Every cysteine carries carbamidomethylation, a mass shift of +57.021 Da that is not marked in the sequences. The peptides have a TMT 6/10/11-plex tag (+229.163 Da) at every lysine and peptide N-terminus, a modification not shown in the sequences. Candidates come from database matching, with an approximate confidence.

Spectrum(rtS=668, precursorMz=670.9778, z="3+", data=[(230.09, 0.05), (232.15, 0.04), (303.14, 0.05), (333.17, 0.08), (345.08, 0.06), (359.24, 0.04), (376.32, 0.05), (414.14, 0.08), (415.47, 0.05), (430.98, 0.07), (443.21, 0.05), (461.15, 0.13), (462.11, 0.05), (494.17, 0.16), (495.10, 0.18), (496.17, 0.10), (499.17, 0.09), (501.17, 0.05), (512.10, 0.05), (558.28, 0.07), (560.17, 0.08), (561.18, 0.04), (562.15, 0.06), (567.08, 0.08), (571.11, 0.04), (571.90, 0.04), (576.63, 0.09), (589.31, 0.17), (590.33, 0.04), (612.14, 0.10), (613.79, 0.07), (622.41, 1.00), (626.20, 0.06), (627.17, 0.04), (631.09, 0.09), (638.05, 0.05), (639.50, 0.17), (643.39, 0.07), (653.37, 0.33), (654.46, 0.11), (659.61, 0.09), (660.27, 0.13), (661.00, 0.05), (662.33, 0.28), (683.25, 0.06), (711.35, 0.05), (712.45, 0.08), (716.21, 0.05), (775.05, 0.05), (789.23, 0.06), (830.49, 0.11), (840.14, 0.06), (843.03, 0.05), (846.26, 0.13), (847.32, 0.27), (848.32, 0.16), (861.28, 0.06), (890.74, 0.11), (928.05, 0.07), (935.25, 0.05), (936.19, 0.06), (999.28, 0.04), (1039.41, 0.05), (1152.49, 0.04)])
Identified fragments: 495.10 [y9++], 589.31 [y5+], 660.27 [y6+], 461.15 [y4+], 890.74 [b14++], 612.14 [b9++], 576.63 [b8++], 333.17 [y3+], 558.28 [b3+], 789.23 [y7+], 443.21 [y4-H2O+], 935.25 [b6+], 462.11 [y4+ iso1], 232.15 [y2+], 590.33 [y5+ iso1]
Leading candidate: SLQGCCSEAEAQQTGR, 0.99
Monoisotopic mass: 2009.9098 Da
Error: +0.9 ppm
Share of listed intensity explained: 21%
Bond coverage: 10 of 15
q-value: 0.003
Source protein: Granule associated Rac and RHOG effector protein 1 (GARRE1, O15063)
Residues: 312-327
Measured neutral mass: 2009.912 Da
Cleavage: one end was not made by the enzyme
Residues whose order the peaks leave open: S1-Q3, G4-C6, G15-R16

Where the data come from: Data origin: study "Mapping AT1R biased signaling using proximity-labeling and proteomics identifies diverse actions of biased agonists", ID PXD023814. The biological source of the sample is Homo sapiens. Conditions of this sample: material: cells (streptavidin-enriched proximity-labeled proteins); genotype: doxycycline-inducible AT1R-APEX overexpression; extract: biotin-streptavidin enrichment; method: TMT multiplexed labeling, Orbitrap. Protease: trypsin. The technique used to fragment the peptides was CID. Fragments were measured at unit resolution, so match them within 0.5 m/z.